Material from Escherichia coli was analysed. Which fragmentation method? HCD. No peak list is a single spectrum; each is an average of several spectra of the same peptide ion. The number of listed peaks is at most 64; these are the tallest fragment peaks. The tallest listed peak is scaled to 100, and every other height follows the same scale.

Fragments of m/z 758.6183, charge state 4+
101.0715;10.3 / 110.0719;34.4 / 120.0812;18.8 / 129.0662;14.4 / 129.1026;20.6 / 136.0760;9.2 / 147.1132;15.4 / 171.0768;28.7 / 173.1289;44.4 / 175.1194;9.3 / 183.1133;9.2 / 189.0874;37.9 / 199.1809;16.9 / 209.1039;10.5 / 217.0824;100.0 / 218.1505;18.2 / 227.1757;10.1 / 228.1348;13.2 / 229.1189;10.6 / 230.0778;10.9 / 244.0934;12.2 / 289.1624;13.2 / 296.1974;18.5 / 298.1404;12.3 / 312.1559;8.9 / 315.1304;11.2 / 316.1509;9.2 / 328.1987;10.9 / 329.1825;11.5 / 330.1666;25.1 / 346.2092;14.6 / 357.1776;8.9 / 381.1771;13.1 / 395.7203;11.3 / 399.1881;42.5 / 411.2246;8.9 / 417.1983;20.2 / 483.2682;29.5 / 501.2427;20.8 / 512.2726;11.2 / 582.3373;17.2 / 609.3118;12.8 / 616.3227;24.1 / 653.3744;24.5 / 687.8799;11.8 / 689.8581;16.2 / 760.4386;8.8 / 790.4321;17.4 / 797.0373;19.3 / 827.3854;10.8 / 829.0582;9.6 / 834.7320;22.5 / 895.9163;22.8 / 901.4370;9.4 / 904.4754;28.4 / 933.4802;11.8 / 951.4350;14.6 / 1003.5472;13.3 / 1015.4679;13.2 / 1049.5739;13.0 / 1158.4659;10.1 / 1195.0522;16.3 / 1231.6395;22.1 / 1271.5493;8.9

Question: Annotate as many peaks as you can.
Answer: y_1 +K 147.1132 | y_2 +A 218.1505 | y_3 +Q 346.2092 | y_4 +H 483.2682 | y_5 +V 582.3373 | y_6 +A 653.3744 | y_7 +H 790.4321 | y_7²⁺ 395.7203 | y_8 +N 904.4754 | y_9 +V 1003.5472 | y_11 +PM 1231.6395 | y_11²⁺ 616.3227 | y_15²⁺ 895.9163 | y_20²⁺ 1195.0522 | y_20³⁺ 797.0373 | y_21³⁺ +L 834.7320 | y_23³⁺ +SL 901.4370 | b_2 +TD 217.0824 | b_3 +L 330.1666 | b_4 +S 417.1983 | b_12²⁺ 689.8581 | b_14²⁺ +C[Carbamidomethyl]D 827.3854 | y_1-H2O 129.1026 | y_3-H2O 328.1987 | y_3-NH3 329.1825 | y_16-NH3²⁺ 951.4350 | y_17-NH3²⁺ 1015.4679 | b_3-H2O 312.1559 | b_4-H2O 399.1881 | b_5-H2O 512.2726 | a_2 189.0874 | internal LL-CO 199.1809 | internal HA 209.1039 | internal LL 227.1757 | internal LN 228.1348 | internal DL 229.1189 | internal ND 230.0778 | internal DLS-H2O 298.1404 | internal DLS 316.1509 | internal DLQ 357.1776 | Q immonium 101.0715 | H immonium 110.0719 | F immonium 120.0812

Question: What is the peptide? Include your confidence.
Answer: TDLSLLNDLQQHC[Carbamidomethyl]DFPMVNHAVHQAK
Certainty: confident
Could also be: none in contention

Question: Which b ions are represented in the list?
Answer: b2, b3, b4, b12 and b14.

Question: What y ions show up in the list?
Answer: y1, y2, y3, y4, y5, y6, y7, y8, y9, y11, y15, y20, y21 and y23.

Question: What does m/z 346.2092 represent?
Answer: m/z 346.2092 represents y_3, namely the last 3 residues (QAK), charge 1+.

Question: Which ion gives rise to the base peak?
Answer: You are looking at b_2 at m/z 217.0824, which corresponds to the first 2 residues (TD), charge 1+.